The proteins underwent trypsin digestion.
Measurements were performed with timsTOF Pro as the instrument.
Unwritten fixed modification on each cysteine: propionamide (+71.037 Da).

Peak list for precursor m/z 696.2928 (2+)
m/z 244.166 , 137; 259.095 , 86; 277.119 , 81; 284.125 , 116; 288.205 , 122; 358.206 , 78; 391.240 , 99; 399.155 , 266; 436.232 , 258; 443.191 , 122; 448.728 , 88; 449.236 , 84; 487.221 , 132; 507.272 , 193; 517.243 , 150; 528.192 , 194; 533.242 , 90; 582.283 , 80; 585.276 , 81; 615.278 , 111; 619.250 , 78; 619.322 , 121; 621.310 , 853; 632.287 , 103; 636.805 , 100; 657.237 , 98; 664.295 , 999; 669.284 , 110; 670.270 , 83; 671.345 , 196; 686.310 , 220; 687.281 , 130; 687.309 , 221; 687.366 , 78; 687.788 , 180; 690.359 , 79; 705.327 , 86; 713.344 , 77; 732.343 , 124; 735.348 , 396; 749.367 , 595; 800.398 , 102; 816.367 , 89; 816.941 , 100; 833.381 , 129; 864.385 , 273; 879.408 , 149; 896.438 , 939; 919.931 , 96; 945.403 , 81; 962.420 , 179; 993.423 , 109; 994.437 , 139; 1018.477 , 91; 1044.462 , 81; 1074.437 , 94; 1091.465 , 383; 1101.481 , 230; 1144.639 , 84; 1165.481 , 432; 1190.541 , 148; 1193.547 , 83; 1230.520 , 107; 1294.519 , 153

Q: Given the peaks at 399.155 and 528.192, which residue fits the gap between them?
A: The residue matching the gap of 129.037 is glutamate (E), residue mass 129.043.

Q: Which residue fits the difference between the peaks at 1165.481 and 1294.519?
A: Taking the difference yields 129.038, in agreement with glutamate (E), residue mass 129.043.

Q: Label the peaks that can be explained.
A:
288.205	y2+ +LR
735.348	y6+
864.385	y7+ +E
993.423	y8+ +E
1165.481	y10+ +GD
1294.519	y11+ +E
284.125	b3+ +PEG
399.155	b4+ +D
528.192	b5+ +E
657.237	b6+ +E
671.345	y6-CH4SO+
1044.462	y9-CH4SO+
1101.481	y10-CH4SO+
1230.520	y11-CH4SO+
664.295	precursor-CH4SO++
687.281	precursor-H2O++
687.788	precursor-NH3++

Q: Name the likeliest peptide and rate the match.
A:
#1 PEGDEEGNM[Oxidation]ELR, firm

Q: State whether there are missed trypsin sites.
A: Missed cleavages: none.